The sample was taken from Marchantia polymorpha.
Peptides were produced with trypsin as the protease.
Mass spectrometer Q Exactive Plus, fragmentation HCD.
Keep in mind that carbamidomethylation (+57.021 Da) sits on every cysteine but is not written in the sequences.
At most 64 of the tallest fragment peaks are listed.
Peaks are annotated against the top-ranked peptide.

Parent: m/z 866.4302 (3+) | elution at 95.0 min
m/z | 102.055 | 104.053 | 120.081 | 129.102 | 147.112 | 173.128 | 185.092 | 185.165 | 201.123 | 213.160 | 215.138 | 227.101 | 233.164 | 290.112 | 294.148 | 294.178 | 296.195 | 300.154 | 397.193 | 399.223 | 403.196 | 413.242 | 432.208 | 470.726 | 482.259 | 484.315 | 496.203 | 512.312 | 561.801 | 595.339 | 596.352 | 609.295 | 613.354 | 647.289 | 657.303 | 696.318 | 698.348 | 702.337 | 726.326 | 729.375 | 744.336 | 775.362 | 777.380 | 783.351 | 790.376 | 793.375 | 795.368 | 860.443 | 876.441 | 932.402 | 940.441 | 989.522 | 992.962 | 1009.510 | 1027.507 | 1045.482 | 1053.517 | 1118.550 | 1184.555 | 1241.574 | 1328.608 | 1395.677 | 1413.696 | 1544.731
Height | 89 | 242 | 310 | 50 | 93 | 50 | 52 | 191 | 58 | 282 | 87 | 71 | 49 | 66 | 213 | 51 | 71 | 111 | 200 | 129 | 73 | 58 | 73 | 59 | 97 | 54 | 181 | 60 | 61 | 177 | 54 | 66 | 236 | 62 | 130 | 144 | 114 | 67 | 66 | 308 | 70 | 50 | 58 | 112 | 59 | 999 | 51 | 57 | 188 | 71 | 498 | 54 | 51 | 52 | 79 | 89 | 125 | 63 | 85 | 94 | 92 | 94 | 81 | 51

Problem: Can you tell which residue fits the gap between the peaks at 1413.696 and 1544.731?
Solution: It works out to 131.035, which fits methionine (M) (residue mass 131.040).

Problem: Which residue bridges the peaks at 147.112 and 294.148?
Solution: Observed difference: 147.036. Matching residue: methionine (M) with oxidation. Residue mass: 147.035.

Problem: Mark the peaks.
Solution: 147.112 = y1 +K, 294.148 = y2 +M(+15.99), 496.203 = y4 +SD, 609.295 = y5 +I, 696.318 = y6 +S, 793.375 = y7 +P, 397.193 = y7++, 940.441 = y8 +F, 470.726 = y8++, 1053.517 = y9 +L, 1184.555 = y10 +M, 1241.574 = y11 +G, 1328.608 = y12 +S, 992.962 = y18++, 213.160 = b2 +VL, 399.223 = b4 +AD, 512.312 = b5 +L, 613.354 = b6 +T, 1413.696 = b14, 1544.731 = b15 +M, 129.102 = y1-H2O, 432.208 = y4-CH4SO, 729.375 = y7-CH4SO, 775.362 = y7-H2O, 876.441 = y8-CH4SO, 989.522 = y9-CH4SO, 777.380 = y14-NH3++, 595.339 = b6-H2O, 1009.510 = b10-H2O, 1395.677 = b14-H2O, 185.165 = a2, 484.315 = a5, 173.128 = int SI-CO, 185.092 = int PS, 201.123 = int SI, 215.138 = int LT, 227.101 = int PE, 300.154 = int LAD, 657.303 = int PESTLE, 102.055 = immonium E, 104.053 = immonium M, 120.081 = immonium F

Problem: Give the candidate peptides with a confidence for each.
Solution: VLADLTPESTLESGMLFPSISDM(+15.99)K (almost certain, 99%)

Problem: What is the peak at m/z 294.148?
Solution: The identity of the m/z 294.148 peak is y2: the last 2 residues (MK), charge 1+.

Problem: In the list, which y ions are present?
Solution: y1, y2, y4, y5, y6, y7, y8, y9, y10, y11, y12 and y18.

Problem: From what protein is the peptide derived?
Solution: Malic enzyme (Mp_7g17310, A0AAF6C0Q8), residues 433 to 456 (not unique: other genes encoding it, 1).